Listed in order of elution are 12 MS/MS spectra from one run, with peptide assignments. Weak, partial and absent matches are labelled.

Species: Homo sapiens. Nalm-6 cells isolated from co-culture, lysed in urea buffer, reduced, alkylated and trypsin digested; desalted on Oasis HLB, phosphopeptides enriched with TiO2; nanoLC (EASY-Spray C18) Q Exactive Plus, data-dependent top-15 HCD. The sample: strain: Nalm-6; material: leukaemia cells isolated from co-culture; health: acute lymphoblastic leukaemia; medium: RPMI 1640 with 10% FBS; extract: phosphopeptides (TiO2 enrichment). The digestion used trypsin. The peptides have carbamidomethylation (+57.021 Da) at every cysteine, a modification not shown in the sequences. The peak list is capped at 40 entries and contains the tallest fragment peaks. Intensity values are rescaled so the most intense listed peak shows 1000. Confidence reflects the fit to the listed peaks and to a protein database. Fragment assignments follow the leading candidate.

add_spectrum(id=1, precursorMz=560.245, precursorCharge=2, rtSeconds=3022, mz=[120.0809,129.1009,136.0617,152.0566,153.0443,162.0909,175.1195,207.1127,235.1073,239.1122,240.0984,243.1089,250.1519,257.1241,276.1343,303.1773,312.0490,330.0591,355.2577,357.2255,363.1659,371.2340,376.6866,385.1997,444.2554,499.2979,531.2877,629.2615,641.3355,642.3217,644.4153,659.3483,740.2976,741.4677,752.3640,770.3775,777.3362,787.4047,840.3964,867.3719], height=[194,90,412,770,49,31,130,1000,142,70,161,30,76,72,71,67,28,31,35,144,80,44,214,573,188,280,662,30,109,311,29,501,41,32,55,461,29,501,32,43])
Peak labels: 175.1195 is y1, 629.2615 is y5, 235.1073 is b2, 363.1659 is b3, 357.2255 is y3-H3PO4, 444.2554 is y4-H3PO4, 531.2877 is y5-H3PO4, 659.3483 is y6-H3PO4, 740.2976 is y6-NH3, 787.4047 is y7-H3PO4, 867.3719 is y7-H2O, 207.1127 is a2, 257.1241 is int QQ, 276.1343 is int FQ, 120.0809 is imm F
Ranked matches:
- SFQQSSLS(ph)R (good)
- SFQQSS(ph)LSR (speculative)
The site of the modification is ambiguous.
Taxon: Homo sapiens | Precursor neutral mass: 1118.475 Da

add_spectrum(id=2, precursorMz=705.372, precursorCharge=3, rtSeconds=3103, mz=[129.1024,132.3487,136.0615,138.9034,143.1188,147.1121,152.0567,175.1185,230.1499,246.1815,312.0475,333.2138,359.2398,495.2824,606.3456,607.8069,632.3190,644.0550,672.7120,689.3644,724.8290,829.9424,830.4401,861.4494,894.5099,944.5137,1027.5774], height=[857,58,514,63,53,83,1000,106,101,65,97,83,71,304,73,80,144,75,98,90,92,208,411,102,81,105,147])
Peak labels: 147.1121 is y1, 246.1815 is y2, 333.2138 is y3, 1027.5774 is y10, 230.1499 is b2, 129.1024 is y1-H2O, 829.9424 is y16-H3PO4++, 944.5137 is y18-H3PO4++, 495.2824 is b9-H3PO4++, 672.7120 is prec-H3PO4+++, 830.4401 is y16-H3PO4++ 13C
Ranked matches:
- KTKPPRPDS(ph)PATTPNISVK (good)
Taxon: Homo sapiens | Precursor neutral mass: 2113.094 Da

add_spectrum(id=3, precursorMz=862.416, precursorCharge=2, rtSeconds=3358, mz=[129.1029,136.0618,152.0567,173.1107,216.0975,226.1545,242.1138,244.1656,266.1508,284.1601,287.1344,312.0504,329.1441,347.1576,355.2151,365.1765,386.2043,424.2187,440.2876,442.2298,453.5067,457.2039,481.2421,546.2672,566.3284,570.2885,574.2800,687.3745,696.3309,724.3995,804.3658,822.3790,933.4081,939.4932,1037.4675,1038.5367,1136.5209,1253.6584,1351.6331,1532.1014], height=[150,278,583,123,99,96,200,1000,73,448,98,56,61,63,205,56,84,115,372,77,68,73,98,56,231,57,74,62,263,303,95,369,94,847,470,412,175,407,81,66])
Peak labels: 244.1656 is y2, 440.2876 is y4, 822.3790 is y8, 1037.4675 is y10, 1351.6331 is y13, 687.3745 is b7, 129.1029 is y1-H2O, 226.1545 is y2-H2O, 566.3284 is y6-H3PO4, 724.3995 is y8-H3PO4, 804.3658 is y8-H2O, 933.4081 is y9-NH3, 939.4932 is y10-H3PO4, 1253.6584 is y13-H3PO4, 284.1601 is b3-H2O, 442.2298 is b5-H2O, 570.2885 is b6-H2O, 216.0975 is int SQ, 287.1344 is int ASQ, 347.1576 is int STAS, 386.2043 is int ASQV
Ranked matches:
- ISTASQVSQGTGS(ph)PVPK (good)
Taxon: Homo sapiens | Precursor neutral mass: 1722.817 Da

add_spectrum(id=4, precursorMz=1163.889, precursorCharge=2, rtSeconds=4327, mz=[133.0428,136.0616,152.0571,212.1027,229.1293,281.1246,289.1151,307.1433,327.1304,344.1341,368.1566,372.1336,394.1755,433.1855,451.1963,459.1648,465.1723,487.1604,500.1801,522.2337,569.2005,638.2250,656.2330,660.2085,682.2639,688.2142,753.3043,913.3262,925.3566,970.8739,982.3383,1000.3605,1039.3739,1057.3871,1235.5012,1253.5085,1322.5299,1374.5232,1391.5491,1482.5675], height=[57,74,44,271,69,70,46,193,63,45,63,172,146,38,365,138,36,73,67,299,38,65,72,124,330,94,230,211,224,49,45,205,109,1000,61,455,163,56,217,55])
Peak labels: 307.1433 is y2, 394.1755 is y3, 451.1963 is y4, 522.2337 is y5, 682.2639 is y6, 753.3043 is y7, 913.3262 is y8, 1000.3605 is y9, 1057.3871 is y10, 1253.5085 is y12, 500.1801 is b4, 660.2085 is b5, 433.1855 is y4-H2O, 1039.3739 is y10-H2O, 1235.5012 is y12-H2O, 1322.5299 is y13-H3PO4, 1482.5675 is y14-H3PO4, 212.1027 is int PN, 327.1304 is int DPN, 372.1336 is int PNC, 459.1648 is int PNCS, 487.1604 is int DPNC, 133.0428 is imm C(cam)
Ranked matches:
- (ac)-MDPNCSCS(ph)PVGSCACAGSCK (good)
Taxon: Homo sapiens | Precursor neutral mass: 2325.763 Da

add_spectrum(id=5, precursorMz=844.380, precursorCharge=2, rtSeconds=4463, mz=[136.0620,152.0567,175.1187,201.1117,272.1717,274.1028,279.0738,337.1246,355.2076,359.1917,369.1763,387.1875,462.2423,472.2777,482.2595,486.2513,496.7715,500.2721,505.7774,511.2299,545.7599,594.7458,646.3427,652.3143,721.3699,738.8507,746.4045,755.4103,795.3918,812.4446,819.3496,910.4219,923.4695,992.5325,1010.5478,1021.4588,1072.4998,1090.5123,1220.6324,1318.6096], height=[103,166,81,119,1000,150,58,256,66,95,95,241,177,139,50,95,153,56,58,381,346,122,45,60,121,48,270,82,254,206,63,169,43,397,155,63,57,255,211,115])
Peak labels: 175.1187 is y1, 272.1717 is y2, 910.4219 is y7, 594.7458 is y9++, 387.1875 is b4, 500.2721 is b5, 355.2076 is y3-H3PO4, 486.2513 is y4-H3PO4, 812.4446 is y7-H3PO4, 1090.5123 is y9-H3PO4, 545.7599 is y9-H3PO4++, 738.8507 is y13-H3PO4++, 369.1763 is b4-H2O, 482.2595 is b5-H2O, 1318.6096 is b12-H3PO4, 359.1917 is a4, 472.2777 is a5, 795.3918 is prec-H3PO4++, 274.1028 is int SEG, 279.0738 is int PT(ph)
Ranked matches:
- ISEGLPT(ph)PTKMT(ph)PR (firm)
Taxon: Homo sapiens | Precursor neutral mass: 1686.745 Da

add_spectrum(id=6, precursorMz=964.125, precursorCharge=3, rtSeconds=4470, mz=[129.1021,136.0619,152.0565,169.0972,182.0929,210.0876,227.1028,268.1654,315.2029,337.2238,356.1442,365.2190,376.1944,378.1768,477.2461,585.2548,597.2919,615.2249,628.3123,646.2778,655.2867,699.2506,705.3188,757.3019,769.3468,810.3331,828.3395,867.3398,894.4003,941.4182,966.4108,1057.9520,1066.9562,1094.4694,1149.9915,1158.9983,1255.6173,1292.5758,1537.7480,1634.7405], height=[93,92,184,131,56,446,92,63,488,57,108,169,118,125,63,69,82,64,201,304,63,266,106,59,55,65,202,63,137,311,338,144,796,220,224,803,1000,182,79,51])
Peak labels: 315.2029 is y3, 1255.6173 is y13, 628.3123 is y13++, 699.2506 is b6, 867.3398 is b8, 966.4108 is b9, 1094.4694 is b10, 655.2867 is b13++, 129.1021 is y1-H2O, 646.2778 is b13-H2O++, 268.1654 is int PAV, 356.1442 is int PEE, 615.2249 is int PEESGD
Ranked matches:
- HAPS(ph)PEPAVQGTGVAGVPEESGDAAAIPAK (tentative)
Precursor neutral mass: 2889.353 Da

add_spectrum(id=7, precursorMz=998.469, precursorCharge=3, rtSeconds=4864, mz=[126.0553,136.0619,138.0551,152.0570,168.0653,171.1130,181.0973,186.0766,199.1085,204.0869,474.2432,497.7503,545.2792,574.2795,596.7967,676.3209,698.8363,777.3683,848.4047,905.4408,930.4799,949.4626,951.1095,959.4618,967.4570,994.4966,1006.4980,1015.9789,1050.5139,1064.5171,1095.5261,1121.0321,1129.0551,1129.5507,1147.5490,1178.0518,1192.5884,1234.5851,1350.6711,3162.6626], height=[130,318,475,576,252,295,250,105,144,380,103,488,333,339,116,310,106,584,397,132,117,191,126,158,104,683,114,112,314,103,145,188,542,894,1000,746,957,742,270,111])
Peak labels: 994.4966 is y9, 497.7503 is y9++, 1095.5261 is y10, 1192.5884 is y11, 596.7967 is y11++, 1350.6711 is y13, 967.4570 is b9, 1064.5171 is b10, 949.4626 is b9-H2O, 1234.5851 is b12-H3PO4
Ranked matches:
- LSVGS(ph)VTSRPST(ph)PTLGTPTPQTM(ox)SVSTK (speculative)
- LS(ph)VGS(ph)VTSRPSTPTLGTPTPQTM(ox)SVSTK (speculative)
- LSVGS(ph)VTS(ph)RPSTPTLGTPTPQTM(ox)SVSTK (speculative)
- LS(ph)VGSVTSRPST(ph)PTLGTPTPQTM(ox)SVSTK (speculative)
The site of the modification is ambiguous.
Precursor neutral mass: 2992.385 Da

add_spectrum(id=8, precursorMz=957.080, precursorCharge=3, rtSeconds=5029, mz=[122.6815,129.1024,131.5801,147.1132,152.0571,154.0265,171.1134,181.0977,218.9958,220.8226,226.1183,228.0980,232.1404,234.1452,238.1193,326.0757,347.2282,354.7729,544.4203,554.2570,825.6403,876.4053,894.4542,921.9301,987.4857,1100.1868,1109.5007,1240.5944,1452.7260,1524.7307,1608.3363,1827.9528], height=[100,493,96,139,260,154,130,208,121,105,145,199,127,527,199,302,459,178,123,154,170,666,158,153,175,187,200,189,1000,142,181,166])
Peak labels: 147.1132 is y1, 234.1452 is y2, 347.2282 is y3, 894.4542 is y8, 1452.7260 is y14, 1109.5007 is y20++, 326.0757 is b3, 129.1024 is y1-H2O, 228.0980 is b3-H3PO4, 554.2570 is b6-H3PO4
Ranked matches:
- SGT(ph)PTQDEMM(ox)DKPTSSSVDTMSLLSK (tentative)
- S(ph)GTPTQDEMM(ox)DKPTSSSVDTMSLLSK (speculative)
- S(ph)GTPTQDEM(ox)MDKPTSSSVDTMSLLSK (speculative)
The site of the modification is ambiguous.
Taxon: Homo sapiens | Precursor neutral mass: 2868.218 Da

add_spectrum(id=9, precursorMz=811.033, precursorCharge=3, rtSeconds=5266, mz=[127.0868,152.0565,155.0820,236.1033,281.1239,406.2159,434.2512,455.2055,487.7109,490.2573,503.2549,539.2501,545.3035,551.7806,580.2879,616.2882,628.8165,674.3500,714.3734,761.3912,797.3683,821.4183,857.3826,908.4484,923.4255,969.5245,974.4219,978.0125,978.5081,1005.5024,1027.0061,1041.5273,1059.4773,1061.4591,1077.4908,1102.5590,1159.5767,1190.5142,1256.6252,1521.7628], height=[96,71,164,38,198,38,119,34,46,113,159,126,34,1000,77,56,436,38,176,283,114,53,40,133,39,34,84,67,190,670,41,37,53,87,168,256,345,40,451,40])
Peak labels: 545.3035 is y4, 674.3500 is y5, 821.4183 is y6, 908.4484 is y7, 1005.5024 is y8, 503.2549 is y8++, 1102.5590 is y9, 551.7806 is y9++, 1159.5767 is y10, 580.2879 is y10++, 1256.6252 is y11, 628.8165 is y11++, 1521.7628 is y14, 761.3912 is y14++, 1027.0061 is y18++, 155.0820 is b2, 978.0125 is y18-H3PO4++, 281.1239 is b4-H3PO4, 455.2055 is b9-H3PO4++, 1077.4908 is b11-H3PO4, 539.2501 is b11-H3PO4++, 616.2882 is b13-H3PO4++, 127.0868 is a2
Ranked matches:
- GPGS(ph)PPRT(ph)PPAPGPPSFEEQLR (firm)
Taxon: Homo sapiens | Precursor neutral mass: 2430.077 Da

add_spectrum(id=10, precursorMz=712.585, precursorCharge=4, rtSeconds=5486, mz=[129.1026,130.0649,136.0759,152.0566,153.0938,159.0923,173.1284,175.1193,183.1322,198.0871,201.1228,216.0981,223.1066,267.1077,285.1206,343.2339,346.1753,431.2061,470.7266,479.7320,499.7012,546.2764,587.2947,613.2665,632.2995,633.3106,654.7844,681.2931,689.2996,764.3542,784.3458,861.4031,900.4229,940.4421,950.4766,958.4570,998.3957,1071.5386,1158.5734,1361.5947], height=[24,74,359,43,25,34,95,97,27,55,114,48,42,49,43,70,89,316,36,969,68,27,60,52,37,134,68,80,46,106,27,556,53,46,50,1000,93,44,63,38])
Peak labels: 175.1193 is y1, 546.2764 is y4, 633.3106 is y5, 764.3542 is y6, 861.4031 is y7, 431.2061 is y7++, 958.4570 is y8, 479.7320 is y8++, 1071.5386 is y9, 1158.5734 is y10, 201.1228 is b2, 681.2931 is b12++, 940.4421 is y8-H2O, 470.7266 is y8-H2O++, 346.1753 is b3-H2O, 950.4766 is b9-H3PO4, 632.2995 is b12-H3PO4++, 173.1284 is a2, 198.0871 is int NT-H2O, 216.0981 is int NT, 136.0759 is imm Y
Ranked matches:
- LSYPPHSVS(ph)PTDINTSLPPMSSFHR (fair)
- LSYPPHS(ph)VSPTDINTSLPPMSSFHR (speculative)
The site of the modification is ambiguous.
Taxon: Homo sapiens | Precursor neutral mass: 2846.311 Da

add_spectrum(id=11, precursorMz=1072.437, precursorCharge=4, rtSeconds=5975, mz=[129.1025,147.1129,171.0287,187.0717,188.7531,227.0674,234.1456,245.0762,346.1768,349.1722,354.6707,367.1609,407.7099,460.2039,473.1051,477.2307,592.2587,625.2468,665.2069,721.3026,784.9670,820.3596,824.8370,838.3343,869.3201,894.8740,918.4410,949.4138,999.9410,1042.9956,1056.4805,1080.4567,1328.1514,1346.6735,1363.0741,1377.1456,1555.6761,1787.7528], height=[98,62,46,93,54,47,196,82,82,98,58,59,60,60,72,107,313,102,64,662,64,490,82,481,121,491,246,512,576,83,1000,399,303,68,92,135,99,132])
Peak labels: 147.1129 is y1, 234.1456 is y2, 349.1722 is y3, 477.2307 is y4, 592.2587 is y5, 721.3026 is y6, 949.4138 is y8, 1080.4567 is y9, 838.3343 is b16++, 894.8740 is b17++, 999.9410 is b19++, 1056.4805 is b20++, 129.1025 is y1-H2O, 460.2039 is y4-NH3, 187.0717 is int GE, 227.0674 is int ED-H2O, 245.0762 is int ED
Ranked matches:
- (ac)-AGEGDQQDAAHNMGNHLPLLPAES(ph)EEEDEMEVEDQDSK (good)
Taxon: Homo sapiens | Precursor neutral mass: 4285.719 Da

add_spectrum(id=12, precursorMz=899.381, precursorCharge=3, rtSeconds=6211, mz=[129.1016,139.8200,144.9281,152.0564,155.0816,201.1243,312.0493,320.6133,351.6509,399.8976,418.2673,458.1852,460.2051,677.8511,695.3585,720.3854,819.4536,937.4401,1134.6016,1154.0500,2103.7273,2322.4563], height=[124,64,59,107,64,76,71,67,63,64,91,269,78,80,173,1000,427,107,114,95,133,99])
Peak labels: 418.2673 is y4, 720.3854 is y8, 819.4536 is y9, 1134.6016 is y12, 695.3585 is y15++, 129.1016 is y1-H2O, 201.1243 is y4-NH3++, 155.0816 is int PG, 458.1852 is int PGTSD
Ranked matches:
- SDDGLS(ph)TASS(ph)PEPGTSDLVGSASSALK (speculative)
- SDDGLSTAS(ph)S(ph)PEPGTSDLVGSASSALK (speculative)
- S(ph)DDGLSTASS(ph)PEPGTSDLVGSASSALK (speculative)
- SDDGLST(ph)ASS(ph)PEPGTSDLVGSASSALK (speculative)
The site of the modification is ambiguous.
Precursor neutral mass: 2695.121 Da